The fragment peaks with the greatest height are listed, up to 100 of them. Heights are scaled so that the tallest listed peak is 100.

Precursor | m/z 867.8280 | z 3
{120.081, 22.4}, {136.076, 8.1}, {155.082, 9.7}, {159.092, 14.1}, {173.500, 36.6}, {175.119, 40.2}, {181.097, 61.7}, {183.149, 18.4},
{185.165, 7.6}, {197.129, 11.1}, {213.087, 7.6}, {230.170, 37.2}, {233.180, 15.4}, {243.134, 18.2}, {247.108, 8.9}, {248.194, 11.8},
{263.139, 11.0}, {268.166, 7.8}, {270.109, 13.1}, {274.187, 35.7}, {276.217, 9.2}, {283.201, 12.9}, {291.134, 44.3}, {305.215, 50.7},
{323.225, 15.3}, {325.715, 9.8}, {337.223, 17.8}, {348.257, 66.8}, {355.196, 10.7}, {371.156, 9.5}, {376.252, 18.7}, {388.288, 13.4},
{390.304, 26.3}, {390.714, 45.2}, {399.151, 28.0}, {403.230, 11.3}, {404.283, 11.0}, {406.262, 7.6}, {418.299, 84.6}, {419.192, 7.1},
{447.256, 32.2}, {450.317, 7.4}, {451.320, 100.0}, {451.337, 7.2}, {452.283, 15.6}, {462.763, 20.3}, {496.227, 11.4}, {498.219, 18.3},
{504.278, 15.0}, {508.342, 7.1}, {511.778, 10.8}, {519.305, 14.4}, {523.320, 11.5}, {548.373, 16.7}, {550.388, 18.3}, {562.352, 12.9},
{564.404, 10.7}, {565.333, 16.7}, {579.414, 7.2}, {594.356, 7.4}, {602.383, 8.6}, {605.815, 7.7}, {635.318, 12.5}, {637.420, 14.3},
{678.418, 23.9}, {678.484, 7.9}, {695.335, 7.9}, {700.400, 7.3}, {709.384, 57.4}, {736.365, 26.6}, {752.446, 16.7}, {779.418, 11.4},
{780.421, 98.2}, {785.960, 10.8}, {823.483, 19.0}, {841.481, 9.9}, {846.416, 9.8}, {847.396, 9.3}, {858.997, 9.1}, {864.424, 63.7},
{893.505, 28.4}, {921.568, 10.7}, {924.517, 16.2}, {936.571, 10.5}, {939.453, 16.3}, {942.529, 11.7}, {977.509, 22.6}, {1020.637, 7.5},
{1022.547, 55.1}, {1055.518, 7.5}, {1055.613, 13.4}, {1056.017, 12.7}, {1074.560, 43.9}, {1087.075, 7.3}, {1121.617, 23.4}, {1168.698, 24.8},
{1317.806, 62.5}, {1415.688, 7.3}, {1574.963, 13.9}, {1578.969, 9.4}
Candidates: {"(tmtpro)-M(ox)LIYTILPDGEVIADSVK(tmtpro)": "90%"}
Matched intensity: 17% | Precursor neutral mass: 2600.462 Da | Residues whose order the peaks leave open: M1-L2, P8-V12
Ion assignments: 136.076 (immonium Y); 305.215 (cleaved tag); 451.320 (y1); 550.388 (y2); 565.333 (b2); 637.420 (y3); 678.418 (b3); 752.446 (y4); 823.483 (y5); 841.481 (b4); 924.517 (b5-H2O); 936.571 (y6); 942.529 (b5); 1055.613 (b6); 1168.698 (b7)

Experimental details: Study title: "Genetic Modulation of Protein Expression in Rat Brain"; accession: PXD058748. organism=Rattus norvegicus. Recorded for this sample: material: whole brain. Proteolysis: trypsin. Fragmentation by HCD; spectra measured on Orbitrap Fusion.